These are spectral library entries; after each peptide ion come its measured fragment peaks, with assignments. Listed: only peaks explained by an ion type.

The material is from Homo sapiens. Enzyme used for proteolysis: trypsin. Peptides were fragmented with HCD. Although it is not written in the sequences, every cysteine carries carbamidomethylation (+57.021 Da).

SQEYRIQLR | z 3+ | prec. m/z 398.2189
mz[112.09]=0.03 "imm(R-17)"
mz[136.08]=0.08 "imm(Y)"
mz[157.11]=0.02 "y(1)-18"
mz[158.09]=0.05 "y(1)-17"
mz[175.12]=0.16 "y(1)"
mz[198.09]=0.01 "b(2)-18"
mz[199.07]=0.04 "b(2)-17"
mz[216.10]=0.13 "b(2)"
mz[271.18]=0.03 "y(2)-17"
mz[288.20]=0.07 "y(2)"
mz[320.17]=0.01 "YR internal"
mz[334.71]=0.02 "y(5)-17(2+)"
mz[343.23]=0.07 "y(5)(2+)"
mz[392.54]=0.01 "precursor-17(3+)"
mz[416.26]=0.13 "y(3)"
mz[424.76]=0.57 "y(6)(2+)"
mz[449.21]=0.02 "EYR internal"
mz[480.27]=0.18 "y(7)-18(2+)"
mz[489.28]=1.00 "y(7)(2+)"
mz[529.35]=0.12 "y(4)"
mz[544.80]=0.87 "y(8)-17(2+)"
mz[553.31]=0.18 "y(8)(2+)"
mz[668.42]=0.05 "y(5)-17"
mz[831.49]=0.02 "y(6)-17"
Certainty: 99%

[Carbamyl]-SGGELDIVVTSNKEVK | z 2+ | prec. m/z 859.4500
mz[129.10]=0.67 "y(1)-18"
mz[130.09]=0.23 "y(1)-17"
mz[147.11]=0.40 "y(1)"
mz[170.06]=0.16 "b(2)-18"
mz[173.13]=0.07 "VT-28 internal"
mz[187.07]=0.43 "GE internal"
mz[201.12]=0.19 "VT internal"
mz[202.08]=0.15 "SN internal"
mz[229.12]=0.08 "LD internal"
mz[244.09]=0.58 "GGE internal"
mz[245.09]=0.65 "b(3)"
mz[246.18]=0.19 "y(2)"
mz[300.16]=0.09 "GEL internal"
mz[303.13]=0.09 "TSN internal"
mz[328.19]=0.08 "DIV internal"
mz[346.14]=0.08 "a(4)"
mz[357.18]=0.29 "GGEL internal"
mz[357.22]=0.08 "y(3)-18"
mz[374.13]=1.00 "b(4)"
mz[415.18]=0.08 "GELD internal"
mz[487.21]=0.27 "b(5)"
mz[503.32]=0.09 "y(4)"
mz[584.23]=0.16 "b(6)-18"
mz[602.24]=0.42 "b(6)"
mz[617.36]=0.15 "y(5)"
mz[704.40]=0.26 "y(6)"
mz[715.33]=0.09 "b(7)"
mz[805.44]=0.72 "y(7)"
mz[904.51]=0.87 "y(8)"
mz[1003.57]=0.87 "y(9)"
mz[1116.67]=0.32 "y(10)"
mz[1231.69]=0.35 "y(11)"
mz[1344.79]=0.23 "y(12)"
Certainty: 99%

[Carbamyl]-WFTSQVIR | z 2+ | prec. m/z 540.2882
mz[101.07]=0.05 "imm(Q)"
mz[120.08]=0.37 "imm(F)"
mz[158.09]=0.04 "y(1)-17"
mz[159.09]=0.68 "imm(W)"
mz[175.12]=0.34 "y(1)"
mz[202.10]=0.28 "a(1)"
mz[216.10]=0.03 "SQ internal"
mz[230.09]=0.42 "b(1)"
mz[271.18]=0.05 "y(2)-17"
mz[288.20]=0.11 "y(2)"
mz[315.17]=0.03 "SQV internal"
mz[377.16]=0.07 "b(2)"
mz[387.27]=0.10 "y(3)"
mz[416.21]=0.03 "TSQV internal"
mz[515.33]=0.14 "y(4)"
mz[602.36]=0.41 "y(5)"
mz[685.40]=0.04 "y(6)-18"
mz[703.41]=1.00 "y(6)"
mz[832.47]=0.14 "y(7)-18"
mz[850.48]=0.89 "y(7)"
Certainty: 99%

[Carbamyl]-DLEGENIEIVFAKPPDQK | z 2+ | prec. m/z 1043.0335
mz[200.14]=0.04 "AK internal"
mz[213.16]=0.05 "IV internal"
mz[257.16]=0.05 "y(2)-18"
mz[272.12]=0.08 "b(2)"
mz[275.17]=0.06 "y(2)"
mz[300.15]=0.05 "LEG internal"
mz[342.20]=0.09 "EIV internal"
mz[357.18]=0.04 "ENI internal"
mz[401.17]=0.15 "b(3)"
mz[458.19]=0.15 "b(4)"
mz[487.25]=0.05 "y(4)"
mz[566.29]=0.07 "y(5)-18"
mz[584.30]=1.00 "y(5)"
mz[587.23]=0.16 "b(5)"
mz[701.27]=0.05 "b(6)"
mz[712.40]=0.19 "y(6)"
mz[783.44]=0.07 "y(7)"
mz[797.33]=0.05 "b(7)-17"
mz[814.36]=0.23 "b(7)"
mz[930.51]=0.22 "y(8)"
mz[931.51]=0.23 "y(8)+i"
mz[943.41]=0.09 "b(8)"
mz[1029.57]=0.24 "y(9)"
mz[1034.53]=0.18 "precursor-17(2+)"
mz[1142.65]=0.07 "y(10)"
mz[1271.69]=0.16 "y(11)"
mz[1498.82]=0.06 "y(13)"
Certainty: 99%